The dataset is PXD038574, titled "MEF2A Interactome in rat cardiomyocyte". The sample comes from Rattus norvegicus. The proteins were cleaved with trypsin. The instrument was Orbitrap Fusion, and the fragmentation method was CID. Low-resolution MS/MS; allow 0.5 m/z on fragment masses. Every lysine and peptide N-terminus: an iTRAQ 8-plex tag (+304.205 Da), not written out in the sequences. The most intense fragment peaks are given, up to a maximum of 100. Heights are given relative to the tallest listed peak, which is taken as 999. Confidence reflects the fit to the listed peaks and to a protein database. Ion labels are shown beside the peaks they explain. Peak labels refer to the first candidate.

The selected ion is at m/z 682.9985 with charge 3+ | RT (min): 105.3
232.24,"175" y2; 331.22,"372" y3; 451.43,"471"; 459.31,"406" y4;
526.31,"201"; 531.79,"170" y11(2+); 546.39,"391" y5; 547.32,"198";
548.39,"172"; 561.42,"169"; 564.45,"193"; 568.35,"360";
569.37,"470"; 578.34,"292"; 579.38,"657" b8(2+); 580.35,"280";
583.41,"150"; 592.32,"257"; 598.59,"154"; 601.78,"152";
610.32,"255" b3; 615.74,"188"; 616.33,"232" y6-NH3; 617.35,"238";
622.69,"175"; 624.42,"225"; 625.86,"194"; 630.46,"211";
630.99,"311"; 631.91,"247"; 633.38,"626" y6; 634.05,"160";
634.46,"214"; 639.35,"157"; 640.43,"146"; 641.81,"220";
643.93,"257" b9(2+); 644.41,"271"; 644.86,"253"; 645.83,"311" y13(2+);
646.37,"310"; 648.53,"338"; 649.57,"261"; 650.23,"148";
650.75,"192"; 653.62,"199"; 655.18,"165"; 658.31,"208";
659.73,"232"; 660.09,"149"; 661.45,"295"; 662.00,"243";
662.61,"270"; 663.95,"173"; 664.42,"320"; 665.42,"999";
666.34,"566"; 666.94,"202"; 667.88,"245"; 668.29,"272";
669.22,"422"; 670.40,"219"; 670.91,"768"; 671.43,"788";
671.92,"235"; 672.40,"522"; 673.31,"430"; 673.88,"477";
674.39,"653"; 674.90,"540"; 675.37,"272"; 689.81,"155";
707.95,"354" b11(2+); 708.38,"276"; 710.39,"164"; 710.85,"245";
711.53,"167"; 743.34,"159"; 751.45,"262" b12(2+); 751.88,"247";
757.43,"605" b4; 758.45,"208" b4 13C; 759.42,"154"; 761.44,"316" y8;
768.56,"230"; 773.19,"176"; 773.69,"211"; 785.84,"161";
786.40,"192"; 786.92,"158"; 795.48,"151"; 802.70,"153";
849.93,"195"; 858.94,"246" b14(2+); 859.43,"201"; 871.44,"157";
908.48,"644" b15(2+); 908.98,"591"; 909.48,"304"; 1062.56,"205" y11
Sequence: GTFFPMGDEGASSQVGR
How sure: strong
PTMs: only the fixed ones; Calculated monoisotopic mass: 2045.9783 Da; Error: -2.3 ppm; Cleavages seen: 10 of 16; Taxon: Rattus norvegicus; Residues the ladder does not order: G1-F3, P5-M6, G7-D8, G10-A11, G16-R17